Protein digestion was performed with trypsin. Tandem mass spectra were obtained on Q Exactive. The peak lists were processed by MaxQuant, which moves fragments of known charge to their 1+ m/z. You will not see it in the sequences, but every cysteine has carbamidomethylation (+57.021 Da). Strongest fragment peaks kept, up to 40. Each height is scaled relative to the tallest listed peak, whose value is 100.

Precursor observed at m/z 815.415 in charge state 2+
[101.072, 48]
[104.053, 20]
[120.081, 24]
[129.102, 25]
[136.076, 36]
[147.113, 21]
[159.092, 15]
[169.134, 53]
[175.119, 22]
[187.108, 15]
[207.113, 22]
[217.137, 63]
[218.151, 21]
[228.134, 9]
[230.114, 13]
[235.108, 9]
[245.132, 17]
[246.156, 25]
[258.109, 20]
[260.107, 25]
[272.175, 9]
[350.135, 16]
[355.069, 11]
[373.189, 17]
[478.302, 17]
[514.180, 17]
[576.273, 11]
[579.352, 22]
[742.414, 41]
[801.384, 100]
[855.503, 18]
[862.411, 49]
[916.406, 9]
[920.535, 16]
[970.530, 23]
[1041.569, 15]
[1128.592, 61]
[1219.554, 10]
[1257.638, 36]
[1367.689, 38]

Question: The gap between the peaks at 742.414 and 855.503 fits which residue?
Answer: The residue matching the gap of 113.089 is leucine or isoleucine (L/I), residue mass 113.084.

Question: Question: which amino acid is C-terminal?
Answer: Lysine, written K.

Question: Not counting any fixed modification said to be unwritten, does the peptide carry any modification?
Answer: The answer is no.

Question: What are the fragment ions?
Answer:
217.14: a2+
1128.59: y10+
101.07: Q immonium
742.41: y6+
1367.69: y12-H2O+
136.08: Y immonium
1257.64: y11+
129.10: y1-H2O+
260.11: internal-MQ
120.08: F immonium
970.53: y8+
579.35: y5+
147.11: y1+
218.15: y2+
258.11: internal-QE
104.05: M immonium
855.50: y7+
245.13: b2+
478.30: y4+
373.19: b3+
1041.57: y9+
230.11: internal-QE-CO

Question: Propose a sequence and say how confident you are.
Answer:
#1 IMQESADIYTFIAK, almost certain

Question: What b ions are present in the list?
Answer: b2 and b3.

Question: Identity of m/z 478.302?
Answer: At m/z 478.302 the ion is y4+, which denotes the last 4 residues (FIAK), charge 1+.

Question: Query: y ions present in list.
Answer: y1, y2, y4, y5, y6, y7, y8, y9, y10 and y11.